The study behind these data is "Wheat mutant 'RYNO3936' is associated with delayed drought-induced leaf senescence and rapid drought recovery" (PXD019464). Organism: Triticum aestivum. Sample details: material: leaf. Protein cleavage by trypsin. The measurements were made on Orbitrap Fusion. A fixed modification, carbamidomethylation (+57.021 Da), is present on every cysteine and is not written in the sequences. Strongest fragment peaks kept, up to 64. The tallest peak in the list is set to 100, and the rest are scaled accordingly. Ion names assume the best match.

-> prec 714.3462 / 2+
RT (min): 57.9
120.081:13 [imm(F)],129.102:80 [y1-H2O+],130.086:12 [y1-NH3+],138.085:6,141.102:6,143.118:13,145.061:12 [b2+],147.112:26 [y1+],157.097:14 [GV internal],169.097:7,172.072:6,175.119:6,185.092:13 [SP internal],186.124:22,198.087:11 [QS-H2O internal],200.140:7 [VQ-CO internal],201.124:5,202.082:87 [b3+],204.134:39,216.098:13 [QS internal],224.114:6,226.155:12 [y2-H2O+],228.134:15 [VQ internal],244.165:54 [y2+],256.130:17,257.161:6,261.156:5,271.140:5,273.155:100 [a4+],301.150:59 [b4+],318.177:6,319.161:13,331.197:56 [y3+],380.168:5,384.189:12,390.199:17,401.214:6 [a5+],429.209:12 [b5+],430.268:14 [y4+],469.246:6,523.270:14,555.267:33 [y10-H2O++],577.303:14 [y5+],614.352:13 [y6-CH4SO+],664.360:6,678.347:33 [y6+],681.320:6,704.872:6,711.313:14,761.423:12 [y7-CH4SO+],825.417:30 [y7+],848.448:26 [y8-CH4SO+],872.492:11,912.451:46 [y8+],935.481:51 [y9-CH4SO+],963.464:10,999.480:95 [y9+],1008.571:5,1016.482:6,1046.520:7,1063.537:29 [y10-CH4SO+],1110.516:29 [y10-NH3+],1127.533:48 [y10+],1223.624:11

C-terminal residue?
Lysine [K].

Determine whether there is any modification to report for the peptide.
Yes, the peptide bears oxidation on M10.

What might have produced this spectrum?
SGGVQSSFTM(+15.99)VSPK
Probability: 99%

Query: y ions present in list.
y1, y2, y3, y4, y5, y6, y7, y8, y9 and y10.